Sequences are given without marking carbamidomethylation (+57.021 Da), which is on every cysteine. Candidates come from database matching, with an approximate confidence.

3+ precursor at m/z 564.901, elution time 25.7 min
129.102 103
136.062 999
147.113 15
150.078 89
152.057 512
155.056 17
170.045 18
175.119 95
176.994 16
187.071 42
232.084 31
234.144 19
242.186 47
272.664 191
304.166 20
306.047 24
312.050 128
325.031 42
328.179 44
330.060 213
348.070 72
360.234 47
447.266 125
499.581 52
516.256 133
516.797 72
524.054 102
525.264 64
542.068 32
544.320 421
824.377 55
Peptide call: KLT[+79.9663]S[+79.9663]DEEGEPSGKR, probable
Modifications: phosphorylation on T3 and phosphorylation on S4; Calculated monoisotopic mass: 1691.6805 Da; Intensity explained: 25%; Backbone bonds with an ion: 5 of 13; Protein's organism: Homo sapiens; Measured neutral mass: 1691.681 Da
Fragment matches: y1 at 175.119 | b2 at 242.186 | y5 2+ at 272.664 | y6-H2O 2+ at 328.179 | y3 at 360.234 | y4 at 447.266 | y5 at 544.320

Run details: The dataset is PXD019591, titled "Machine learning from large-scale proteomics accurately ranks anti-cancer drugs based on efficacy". Source organism: Homo sapiens. Conditions of this sample: material: cancer cell line. Proteolysis was carried out with trypsin. MS/MS acquired on Q Exactive Plus.